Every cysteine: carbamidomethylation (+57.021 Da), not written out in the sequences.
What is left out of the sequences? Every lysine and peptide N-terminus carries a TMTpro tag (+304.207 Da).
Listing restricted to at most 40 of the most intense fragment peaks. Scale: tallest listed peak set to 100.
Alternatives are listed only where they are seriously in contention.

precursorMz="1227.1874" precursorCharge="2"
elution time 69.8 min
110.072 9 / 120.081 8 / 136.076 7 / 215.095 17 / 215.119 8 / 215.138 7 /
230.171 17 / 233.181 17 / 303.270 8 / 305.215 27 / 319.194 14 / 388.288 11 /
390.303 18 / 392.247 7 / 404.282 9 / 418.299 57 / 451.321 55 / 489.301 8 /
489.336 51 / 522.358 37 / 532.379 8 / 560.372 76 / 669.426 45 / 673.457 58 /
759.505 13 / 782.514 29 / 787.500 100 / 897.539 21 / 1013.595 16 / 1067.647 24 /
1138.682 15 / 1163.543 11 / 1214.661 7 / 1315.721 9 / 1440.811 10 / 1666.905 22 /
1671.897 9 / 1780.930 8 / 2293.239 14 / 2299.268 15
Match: LAALNPESNTAGLDIFAK (confidence 90%)
Mass error: -9.0 ppm
Residues whose order the peaks leave open: P6-E7, S8-N9, G12-L13
Matched peaks:
- imm. F, 120.081
- whole tag, 305.215
- a1, 390.303
- b1, 418.299
- y1, 451.321
- b2, 489.336
- y2, 522.358
- a3, 532.379
- b3, 560.372
- y3, 669.426
- b4, 673.457
- a5, 759.505
- y4, 782.514
- b5, 787.500
- y5, 897.539
- b7, 1013.595
- y7, 1067.647
- y8, 1138.682
- b9, 1214.661
- b10, 1315.721
- y11, 1440.811
- y13, 1666.905
- b14, 1671.897
- y14, 1780.930

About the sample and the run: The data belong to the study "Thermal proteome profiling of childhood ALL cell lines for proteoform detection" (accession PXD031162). Organism(s): Homo sapiens. Recorded for this sample: material: cells; health: childhood B cell precursor acute lymphoblastic leukemia; extract: soluble protein after heat treatment; fraction: 55. Digestion enzyme: trypsin. Data were collected with HCD fragmentation on Q Exactive HF.